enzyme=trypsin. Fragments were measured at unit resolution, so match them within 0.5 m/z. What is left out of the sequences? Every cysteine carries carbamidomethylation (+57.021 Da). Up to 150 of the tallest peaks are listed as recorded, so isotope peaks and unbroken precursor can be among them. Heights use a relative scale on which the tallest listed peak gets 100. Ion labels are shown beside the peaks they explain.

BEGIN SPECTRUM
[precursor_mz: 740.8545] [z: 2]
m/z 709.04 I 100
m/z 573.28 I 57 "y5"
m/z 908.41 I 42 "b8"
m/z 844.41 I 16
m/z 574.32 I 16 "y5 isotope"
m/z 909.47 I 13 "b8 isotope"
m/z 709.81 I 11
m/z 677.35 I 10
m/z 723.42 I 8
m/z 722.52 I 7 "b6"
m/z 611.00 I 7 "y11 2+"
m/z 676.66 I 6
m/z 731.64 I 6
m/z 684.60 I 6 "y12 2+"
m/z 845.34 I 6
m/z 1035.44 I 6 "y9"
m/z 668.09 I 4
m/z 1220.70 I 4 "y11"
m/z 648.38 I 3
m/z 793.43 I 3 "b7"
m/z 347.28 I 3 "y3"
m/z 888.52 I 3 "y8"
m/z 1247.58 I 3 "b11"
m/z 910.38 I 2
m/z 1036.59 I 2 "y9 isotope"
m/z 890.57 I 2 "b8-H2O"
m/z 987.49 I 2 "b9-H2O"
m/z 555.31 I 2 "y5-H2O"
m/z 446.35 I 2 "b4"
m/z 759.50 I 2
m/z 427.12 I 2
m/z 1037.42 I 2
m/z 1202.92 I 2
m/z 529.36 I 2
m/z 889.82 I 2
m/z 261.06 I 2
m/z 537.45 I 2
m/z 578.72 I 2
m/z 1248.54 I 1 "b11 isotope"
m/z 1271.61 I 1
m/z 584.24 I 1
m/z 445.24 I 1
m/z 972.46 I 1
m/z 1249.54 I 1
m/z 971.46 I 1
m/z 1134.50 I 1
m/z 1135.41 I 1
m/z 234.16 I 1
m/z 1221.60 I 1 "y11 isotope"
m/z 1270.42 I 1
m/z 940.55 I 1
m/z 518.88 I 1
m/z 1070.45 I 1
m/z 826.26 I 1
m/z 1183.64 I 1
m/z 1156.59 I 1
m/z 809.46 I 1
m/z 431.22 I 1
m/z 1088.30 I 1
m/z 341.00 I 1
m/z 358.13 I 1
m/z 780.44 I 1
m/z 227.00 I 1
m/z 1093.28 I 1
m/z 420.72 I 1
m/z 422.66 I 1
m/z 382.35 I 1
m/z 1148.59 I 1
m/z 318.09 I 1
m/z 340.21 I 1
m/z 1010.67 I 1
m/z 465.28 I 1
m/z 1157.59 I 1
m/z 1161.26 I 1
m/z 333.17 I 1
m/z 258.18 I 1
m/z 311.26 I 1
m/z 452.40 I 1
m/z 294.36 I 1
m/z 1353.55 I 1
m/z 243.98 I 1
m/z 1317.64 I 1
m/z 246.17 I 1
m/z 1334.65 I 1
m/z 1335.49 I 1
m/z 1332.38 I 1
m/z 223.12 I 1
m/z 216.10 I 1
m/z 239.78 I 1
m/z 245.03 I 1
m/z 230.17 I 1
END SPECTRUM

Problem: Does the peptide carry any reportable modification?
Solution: Yes, the peptide bears oxidation on M2 and oxidation on M5.

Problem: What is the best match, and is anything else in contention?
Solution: IM[+15.9949]GKM[+15.9949]EADPELSK
Reliability: 99%